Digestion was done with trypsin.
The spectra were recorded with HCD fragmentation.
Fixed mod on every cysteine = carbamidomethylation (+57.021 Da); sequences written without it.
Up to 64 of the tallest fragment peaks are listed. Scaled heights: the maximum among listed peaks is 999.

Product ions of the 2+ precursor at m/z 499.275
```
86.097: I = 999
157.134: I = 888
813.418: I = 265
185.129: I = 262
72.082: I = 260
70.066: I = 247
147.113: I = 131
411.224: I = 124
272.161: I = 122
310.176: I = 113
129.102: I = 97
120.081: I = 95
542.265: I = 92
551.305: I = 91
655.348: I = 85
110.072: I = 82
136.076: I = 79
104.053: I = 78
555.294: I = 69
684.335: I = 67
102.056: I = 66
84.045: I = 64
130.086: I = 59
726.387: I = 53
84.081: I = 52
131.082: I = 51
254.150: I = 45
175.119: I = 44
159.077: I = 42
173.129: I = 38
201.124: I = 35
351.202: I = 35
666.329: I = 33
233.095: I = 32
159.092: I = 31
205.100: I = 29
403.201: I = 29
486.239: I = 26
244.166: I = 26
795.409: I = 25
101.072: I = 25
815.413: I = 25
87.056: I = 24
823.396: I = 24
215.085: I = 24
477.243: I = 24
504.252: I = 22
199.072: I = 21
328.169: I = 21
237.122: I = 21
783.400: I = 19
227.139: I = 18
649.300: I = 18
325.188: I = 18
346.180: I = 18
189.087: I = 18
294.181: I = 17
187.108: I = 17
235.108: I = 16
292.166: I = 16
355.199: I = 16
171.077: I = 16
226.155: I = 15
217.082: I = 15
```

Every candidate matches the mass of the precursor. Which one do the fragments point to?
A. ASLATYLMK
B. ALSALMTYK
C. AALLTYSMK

Best fit: B

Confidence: high, 99%
Fragment annotation:
y1 147.113
y2 310.176
y3 411.224
y4 542.265
y5 655.348
y6 726.387
y7 813.418
b2 185.129
b3 272.161
y1-H2O 129.102
y1-NH3 130.086
y2-H2O 292.166
y7-H2O 795.409
b3-H2O 254.150
b4-H2O 325.188
a2 157.134
a3 244.166
internal SA-CO 131.082
internal SA 159.077
internal LS-CO 173.129
internal LS 201.124
internal MT-CO 205.100
internal MT-H2O 215.085
internal MT 233.095
internal LMT-H2O 328.169
internal LMT 346.180
internal SALM 403.201
immonium K-NH3 84.081
immonium L/I 86.097
immonium M 104.053
immonium Y 136.076
Likely interfering peptide: ESVEGFGFK, charge 2, m/z 500.24; its peaks: b2 217.082, y2 294.181, y3 351.202, y5 555.294, y6 684.335, y7 783.400